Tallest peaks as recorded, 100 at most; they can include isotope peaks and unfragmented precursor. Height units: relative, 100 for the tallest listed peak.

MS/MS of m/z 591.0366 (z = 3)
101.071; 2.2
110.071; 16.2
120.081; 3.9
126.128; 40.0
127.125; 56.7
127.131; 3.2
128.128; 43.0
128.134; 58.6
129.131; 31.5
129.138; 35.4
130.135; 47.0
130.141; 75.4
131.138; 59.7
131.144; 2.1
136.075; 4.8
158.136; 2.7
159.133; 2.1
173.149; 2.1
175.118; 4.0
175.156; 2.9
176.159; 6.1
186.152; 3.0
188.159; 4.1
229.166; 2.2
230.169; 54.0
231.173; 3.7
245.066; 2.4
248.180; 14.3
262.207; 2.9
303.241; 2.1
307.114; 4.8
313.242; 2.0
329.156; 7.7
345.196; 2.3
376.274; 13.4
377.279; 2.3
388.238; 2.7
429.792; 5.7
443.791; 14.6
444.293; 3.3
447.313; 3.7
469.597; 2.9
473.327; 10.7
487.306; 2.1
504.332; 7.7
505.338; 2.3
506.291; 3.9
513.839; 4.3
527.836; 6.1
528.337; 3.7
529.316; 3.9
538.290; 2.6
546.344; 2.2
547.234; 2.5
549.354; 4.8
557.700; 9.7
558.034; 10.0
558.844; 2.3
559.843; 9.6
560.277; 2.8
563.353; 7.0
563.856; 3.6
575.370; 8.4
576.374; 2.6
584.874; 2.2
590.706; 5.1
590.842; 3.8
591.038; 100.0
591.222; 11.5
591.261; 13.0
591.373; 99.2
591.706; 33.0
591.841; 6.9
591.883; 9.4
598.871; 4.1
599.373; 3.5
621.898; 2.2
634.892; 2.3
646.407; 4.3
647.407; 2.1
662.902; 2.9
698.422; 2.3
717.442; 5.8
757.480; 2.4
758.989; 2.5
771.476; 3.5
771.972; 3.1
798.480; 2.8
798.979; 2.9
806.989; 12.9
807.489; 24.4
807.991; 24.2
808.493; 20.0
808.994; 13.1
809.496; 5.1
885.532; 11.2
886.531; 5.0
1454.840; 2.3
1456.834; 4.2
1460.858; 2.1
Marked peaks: y1 +K[+229.1629] = 376.274 | y2 +A = 447.313 | y3 +G = 504.332 | y4 +A = 575.370 | y5 +A = 646.407 | y6 +A = 717.442 | y8 +PA = 885.532 | y9^2 +K[+229.1629] = 621.898 | b2 +[+229.1629]-AK[+100.0160] = 529.316 | b3^2 +K[+229.1629] = 443.791 | b5^2 +PA = 527.836 | b6^2 +A = 563.353 | b7^2 +A = 598.871 | b9^2 +AG = 662.902 | b10^2 +A = 698.422 | y3-NH3 = 487.306 | prec^3 = 591.038 | whole tag = 230.169 | reporter = 126.128 | reporter = 127.125 | reporter = 127.131 | reporter = 128.128 | reporter = 128.134 | reporter = 129.131 | reporter = 129.138 | reporter = 130.135 | reporter = 130.141 | reporter = 131.138 | reporter = 131.144 | whole tag M+1 = 231.173 | y1 M+1 = 377.279 | b3^2 M+1 = 444.293 | y3 M+1 = 505.338 | b5^2 M+1 = 528.337 | b6^2 M+1 = 563.856 | y4 M+1 = 576.374 | prec^3 M+1 = 591.373 | prec^3 M+2 = 591.706 | b7^2 M+1 = 599.373 | y5 M+1 = 647.407 | y8 M+1 = 886.531
Best match: [+229.1629]-AK[+100.0160]K[+229.1629]PAAAAGAK[+229.1629] (confidence 90%)
PTMs: a TMT 6/10/11-plex tag on the N-terminus, succinylation on K2, a TMT 6/10/11-plex tag on K3 and a TMT 6/10/11-plex tag on K11 | Molecular formula: C71[13C]12H142N17[15N]3O21 | Monoisotopic mass: 1770.0972 Da | Error: -5.2 ppm | Measured neutral mass: 1770.088 Da

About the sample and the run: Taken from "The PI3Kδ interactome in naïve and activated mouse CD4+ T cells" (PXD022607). Sample source (organism): Mus musculus. Sample conditions: material: CD4+ T cell blasts; extract: streptavidin affinity purification; mixed: p110δ-AviTag vs control pull-down, unstimulated vs TCR-stimulated. Enzyme: trypsin. The mass spectrometer used was Q Exactive Plus, with HCD as the fragmentation method.